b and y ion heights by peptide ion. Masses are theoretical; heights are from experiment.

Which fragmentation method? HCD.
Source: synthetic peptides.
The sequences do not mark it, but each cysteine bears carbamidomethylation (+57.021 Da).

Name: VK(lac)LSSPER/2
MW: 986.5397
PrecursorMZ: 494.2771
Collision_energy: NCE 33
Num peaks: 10
175.119 151 y1
300.192 274 b2
304.162 5 y2
401.214 49 y3
413.276 27 b3
444.743 45 y7^2
488.246 69 y4
575.278 461 y5
688.362 999 y6
888.479 167 y7

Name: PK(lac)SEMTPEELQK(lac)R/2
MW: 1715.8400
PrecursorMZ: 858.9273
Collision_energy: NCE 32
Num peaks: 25
175.119 203 y1
298.176 974 b2
375.235 58 y2
385.208 373 b3
422.199 21 b7^2
486.261 88 y7^2
503.294 48 y3
514.251 261 b4
536.785 11 y8^2
551.242 4 b9^2
602.306 51 y9^2
607.784 18 b10^2
616.378 98 y4
645.291 176 b5
710.343 33 y11^2
745.420 151 y5
746.339 127 b6
874.463 14 y6
971.516 999 y7
1072.563 393 y8
1203.604 192 y9
1214.561 64 b10
1332.646 171 y10
1419.678 839 y11
1619.795 67 y12

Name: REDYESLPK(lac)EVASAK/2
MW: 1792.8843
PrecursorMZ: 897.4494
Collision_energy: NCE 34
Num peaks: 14
147.113 250 y1
218.150 141 y2
305.182 317 y3
376.219 194 y4
401.178 214 b3
475.287 94 y5
693.284 126 b5
780.316 214 b6
893.400 999 b7
901.499 295 y8
1190.569 157 b9
1319.611 387 b10
1418.680 119 b11
1489.717 123 b12

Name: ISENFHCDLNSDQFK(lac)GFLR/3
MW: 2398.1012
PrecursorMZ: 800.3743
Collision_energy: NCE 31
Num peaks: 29
175.119 598 y1
201.123 207 b2
288.203 185 y2
330.166 16 b3
346.708 48 y5^2
420.242 47 y6^2
435.271 173 y3
484.272 14 y7^2
492.293 999 y4
585.301 12 y9^2
591.277 52 b5
615.764 43 b10^2
642.323 12 y10^2
692.409 636 y5
716.794 675 b12^2
728.336 73 b6
839.477 741 y6
904.923 22 y14^2
967.536 372 y7
982.926 14 b16^2
1056.460 6 b17^2
1082.563 200 y8
1169.595 241 y9
1283.638 93 y10
1317.553 5 b11
1396.722 11 y11
1432.580 168 b12
1511.749 5 y12
1560.638 3 b13

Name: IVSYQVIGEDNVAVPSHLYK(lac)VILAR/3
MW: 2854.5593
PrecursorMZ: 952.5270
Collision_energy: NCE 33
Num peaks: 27
175.119 122 y1
213.160 136 b2
246.156 17 y2
300.192 74 b3
359.240 24 y3
463.255 14 b4
472.324 32 y4
571.393 20 y5
591.314 79 b5
592.861 42 y9^2
684.904 130 y11^2
690.382 35 b6
734.438 47 y12^2
769.956 23 y13^2
771.509 43 y6
876.512 32 y15^2
934.572 58 y7
1027.057 100 y18^2
1047.656 85 y8
1083.599 65 y19^2
1133.134 36 y20^2
1184.715 25 y9
1271.747 27 y10
1368.800 999 y11
1467.868 129 y12
1538.905 162 y13
1752.017 19 y15

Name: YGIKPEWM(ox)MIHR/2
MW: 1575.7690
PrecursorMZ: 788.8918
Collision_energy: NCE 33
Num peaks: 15
175.119 273 y1
221.092 159 b2
312.178 55 y2
334.176 74 b3
425.262 26 y3
558.260 109 y8^2
622.307 131 y9^2
678.849 23 y10^2
703.338 43 y5
707.360 27 y11^2
889.417 88 y6
1018.460 54 y7
1115.512 999 y8
1243.607 56 y9
1265.606 24 b10

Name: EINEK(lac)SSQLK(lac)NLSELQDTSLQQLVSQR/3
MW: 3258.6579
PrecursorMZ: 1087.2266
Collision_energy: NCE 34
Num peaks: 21
175.119 455 y1
243.134 92 b2
303.178 94 y2
357.177 166 b3
390.210 999 y3
486.219 66 b4
489.278 341 y4
602.362 316 y5
686.336 75 b5
730.421 287 y6
858.479 383 y7
860.400 72 b7
971.563 277 y8
1058.595 354 y9
1101.542 141 b9
1159.643 359 y10
1274.670 469 y11
1301.658 104 b10
1402.729 331 y12
1515.812 112 y13
1644.855 106 y14

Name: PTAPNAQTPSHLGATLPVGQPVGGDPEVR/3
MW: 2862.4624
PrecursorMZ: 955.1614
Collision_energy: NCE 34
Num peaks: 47
175.119 68 y1
199.108 97 b2
270.145 104 b3
274.187 183 y2
365.180 10 y7^2
463.241 52 y9^2
481.241 19 b5
500.283 999 y4
551.767 61 b11^2
552.278 64 b6
608.309 25 b12^2
615.310 53 y5
636.820 24 b13^2
653.841 43 y13^2
672.331 61 y6
672.339 61 b14^2
680.336 30 b7
722.863 51 b15^2
729.353 148 y7
779.405 16 b16^2
781.384 36 b8
827.931 10 b17^2
828.421 69 y8
905.976 9 b19^2
925.474 588 y9
965.469 12 b10
1042.050 12 y21^2
1053.532 74 y10
1092.574 16 y22^2
1102.528 41 b11
1110.554 236 y11
1209.622 60 y12
1215.612 27 b12
1272.633 17 b13
1297.670 67 y26^2
1306.675 641 y13
1333.188 13 y27^2
1343.670 20 b14
1383.712 12 y28^2
1419.759 41 y14
1444.718 24 b15
1520.807 42 y15
1557.802 63 b16
1591.844 17 y16
1648.865 53 y17
1761.949 17 y18
1939.003 17 b20

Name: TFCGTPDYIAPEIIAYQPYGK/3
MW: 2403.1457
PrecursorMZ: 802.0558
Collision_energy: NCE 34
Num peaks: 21
147.113 140 y1
204.134 181 y2
249.123 54 b2
367.198 98 y3
409.154 38 b3
464.250 999 y4
466.175 30 b4
567.223 111 b5
592.309 82 y5
755.372 342 y6
779.303 57 b7
826.409 420 y7
939.493 407 y8
942.366 203 b8
1052.578 170 y9
1055.450 58 b9
1126.487 61 b10
1181.620 84 y10
1278.673 307 y11
1349.710 99 y12
1352.583 38 b12

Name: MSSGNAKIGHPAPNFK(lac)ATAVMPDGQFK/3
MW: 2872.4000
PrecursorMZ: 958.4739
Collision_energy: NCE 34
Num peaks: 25
147.113 48 y1
294.181 89 y2
346.174 35 y6^2
411.694 14 y7^2
422.240 27 y3
479.261 320 y4
594.288 44 y5
691.341 999 y6
755.367 20 b15^2
822.381 579 y7
861.930 36 y15^2
921.450 490 y8
945.975 31 y17^2
992.487 283 y9
1014.504 18 y18^2
1043.015 32 y19^2
1093.535 351 y10
1099.557 38 y20^2
1164.572 351 y11
1248.615 13 b13
1364.688 87 y12
1509.727 336 b15
1511.756 130 y13
1722.852 33 y15
1890.942 17 y17

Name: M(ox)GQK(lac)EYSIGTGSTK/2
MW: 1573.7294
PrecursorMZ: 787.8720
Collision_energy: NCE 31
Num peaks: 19
147.113 415 y1
205.064 190 b2
248.160 131 y2
333.123 585 b3
335.193 139 y3
392.214 96 y4
493.262 231 y5
533.239 272 b4
550.283 999 y6
621.814 163 y11^2
662.281 190 b5
663.367 124 y7
750.399 500 y8
825.345 12 b6
913.463 665 y9
1042.505 539 y10
1082.482 32 b9
1242.621 539 y11
1370.680 104 y12

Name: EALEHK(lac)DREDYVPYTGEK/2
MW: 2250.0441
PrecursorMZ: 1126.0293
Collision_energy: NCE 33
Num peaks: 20
147.113 60 y1
276.155 45 y2
314.171 41 b3
333.177 209 y3
434.225 343 y4
597.288 46 y5
648.297 124 b10^2
694.341 999 y6
729.828 128 b11^2
779.363 71 b12^2
780.389 64 b6
793.409 44 y7
895.416 67 b7
904.926 62 y14^2
956.472 71 y8
969.447 55 y15^2
1295.586 186 b10
1356.643 73 y11
1458.650 160 b11
1557.718 425 b12